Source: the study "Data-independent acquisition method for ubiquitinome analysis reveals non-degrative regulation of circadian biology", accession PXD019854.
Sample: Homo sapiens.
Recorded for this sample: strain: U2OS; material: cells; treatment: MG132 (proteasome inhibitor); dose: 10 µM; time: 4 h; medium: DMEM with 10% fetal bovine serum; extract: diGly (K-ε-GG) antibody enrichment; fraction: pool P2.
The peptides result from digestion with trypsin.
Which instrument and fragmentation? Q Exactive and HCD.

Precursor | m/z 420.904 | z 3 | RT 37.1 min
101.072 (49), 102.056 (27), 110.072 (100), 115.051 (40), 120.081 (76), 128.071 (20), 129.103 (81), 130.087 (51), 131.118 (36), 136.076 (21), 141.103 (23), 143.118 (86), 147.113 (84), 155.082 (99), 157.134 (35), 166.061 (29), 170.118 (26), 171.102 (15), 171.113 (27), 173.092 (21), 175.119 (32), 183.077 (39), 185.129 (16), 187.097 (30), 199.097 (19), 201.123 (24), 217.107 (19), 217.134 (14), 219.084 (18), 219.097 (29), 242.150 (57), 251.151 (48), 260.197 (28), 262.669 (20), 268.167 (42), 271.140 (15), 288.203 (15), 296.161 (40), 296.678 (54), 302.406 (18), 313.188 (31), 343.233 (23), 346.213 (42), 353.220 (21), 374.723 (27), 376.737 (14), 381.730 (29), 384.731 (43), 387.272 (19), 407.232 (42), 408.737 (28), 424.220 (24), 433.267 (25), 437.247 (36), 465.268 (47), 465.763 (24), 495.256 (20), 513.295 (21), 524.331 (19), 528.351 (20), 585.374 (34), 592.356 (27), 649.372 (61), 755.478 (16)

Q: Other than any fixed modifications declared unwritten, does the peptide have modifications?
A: Yes - a diglycine remnant of ubiquitin on K7 and oxidation on M8.

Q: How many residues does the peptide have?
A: 10 residues long.

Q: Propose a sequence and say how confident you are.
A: EALQAVK[GG]M[Oxidation]IK
ID confidence: 99%

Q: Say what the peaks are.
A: immonium Q = 101.07, a1 = 102.06, y1-18 = 129.10, y1-17 = 130.09, y1 = 147.11, a2 = 173.09, b2-18 = 183.08, y2 = 260.20, b3-18 = 296.16, internal-ALQ = 313.19, y3-64 = 343.23, y5^2 = 374.72, y3 = 407.23, b4-18 = 424.22, y7-17^2 = 465.76, b5-18 = 495.26, y4-64 = 585.37, y4 = 649.37, y6-64 = 755.48